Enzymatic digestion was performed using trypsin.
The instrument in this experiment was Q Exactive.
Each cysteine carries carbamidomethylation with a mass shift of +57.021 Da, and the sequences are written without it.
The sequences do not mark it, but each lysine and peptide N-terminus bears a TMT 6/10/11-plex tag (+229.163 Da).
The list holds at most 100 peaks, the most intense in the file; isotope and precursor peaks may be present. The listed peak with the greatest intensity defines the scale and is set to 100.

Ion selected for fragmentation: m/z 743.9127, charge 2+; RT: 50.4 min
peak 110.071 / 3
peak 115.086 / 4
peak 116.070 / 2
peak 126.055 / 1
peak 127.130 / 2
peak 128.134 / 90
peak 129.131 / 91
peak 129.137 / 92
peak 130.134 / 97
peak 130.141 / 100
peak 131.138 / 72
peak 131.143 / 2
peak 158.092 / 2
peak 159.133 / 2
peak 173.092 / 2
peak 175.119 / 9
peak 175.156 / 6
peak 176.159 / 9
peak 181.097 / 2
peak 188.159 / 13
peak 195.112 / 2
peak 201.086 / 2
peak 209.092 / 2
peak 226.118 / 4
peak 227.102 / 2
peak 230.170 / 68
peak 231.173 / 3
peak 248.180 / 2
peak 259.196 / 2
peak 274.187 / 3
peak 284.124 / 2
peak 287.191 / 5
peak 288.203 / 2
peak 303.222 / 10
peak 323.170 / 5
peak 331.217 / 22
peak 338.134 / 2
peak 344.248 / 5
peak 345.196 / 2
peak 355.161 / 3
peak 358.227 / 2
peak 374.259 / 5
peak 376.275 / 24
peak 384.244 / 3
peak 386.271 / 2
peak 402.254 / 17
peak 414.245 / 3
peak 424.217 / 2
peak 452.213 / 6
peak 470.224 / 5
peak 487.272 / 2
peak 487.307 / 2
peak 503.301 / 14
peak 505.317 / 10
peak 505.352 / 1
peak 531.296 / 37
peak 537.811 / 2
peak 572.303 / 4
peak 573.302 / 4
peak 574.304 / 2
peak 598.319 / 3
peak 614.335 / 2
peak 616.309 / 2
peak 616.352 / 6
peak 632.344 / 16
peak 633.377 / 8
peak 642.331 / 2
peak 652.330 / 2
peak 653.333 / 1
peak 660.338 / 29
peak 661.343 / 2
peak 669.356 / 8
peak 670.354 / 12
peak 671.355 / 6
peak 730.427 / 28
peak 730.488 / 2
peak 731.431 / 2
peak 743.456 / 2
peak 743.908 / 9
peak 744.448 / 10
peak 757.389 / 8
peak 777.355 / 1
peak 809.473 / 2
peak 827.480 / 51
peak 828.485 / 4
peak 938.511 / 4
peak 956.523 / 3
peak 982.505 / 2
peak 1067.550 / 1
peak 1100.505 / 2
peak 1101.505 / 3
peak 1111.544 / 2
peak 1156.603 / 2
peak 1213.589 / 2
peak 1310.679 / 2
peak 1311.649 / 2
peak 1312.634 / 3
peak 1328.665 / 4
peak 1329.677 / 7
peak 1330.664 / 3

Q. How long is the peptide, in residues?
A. 9 residues in total.

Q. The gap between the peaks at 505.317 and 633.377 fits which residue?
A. Difference 128.060, in line with glutamine (Q) (residue mass 128.059).

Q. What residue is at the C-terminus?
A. Lysine, written K.

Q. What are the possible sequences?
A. TAEEPPQEK, secure

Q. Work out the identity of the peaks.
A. y1 = 376.275 | y2 = 505.317 | y3 = 633.377 | y4 = 730.427 | y5 = 827.480 | y5^2+ = 414.245 | y6 = 956.523 | y8 = 1156.603 | b1 = 331.217 | b2 = 402.254 | b3 = 531.296 | b4 = 660.338 | b5 = 757.389 | b7 = 982.505 | b8 = 1111.544 | y2-H2O = 487.307 | y3-NH3 = 616.352 | y5-H2O = 809.473 | y6-H2O = 938.511 | y7-H2O = 1067.550 | b2-H2O = 384.244 | b4-H2O = 642.331 | a1 = 303.222 | a2 = 374.259 | a3 = 503.301 | a4 = 632.344 | parent^2+ = 743.908 | internal AE-CO = 173.092 | internal PP = 195.112 | internal AE = 201.086 | internal EP-H2O = 209.092 | internal PQ = 226.118 | internal EP = 227.102 | internal PPQ = 323.170 | internal PQE = 355.161 | internal EPPQ = 452.213 | whole tag = 230.170 | tag reporter = 127.130 | tag reporter = 128.134 | tag reporter = 129.131 | tag reporter = 129.137 | tag reporter = 130.134 | tag reporter = 130.141 | tag reporter = 131.138 | tag reporter = 131.143 | whole tag isotope = 231.173 | b4 isotope = 661.343 | y4 isotope = 731.431 | y5 isotope = 828.485

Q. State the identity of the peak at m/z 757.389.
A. m/z 757.389 = b5; the first 5 residues (TAEEP), charge 1+.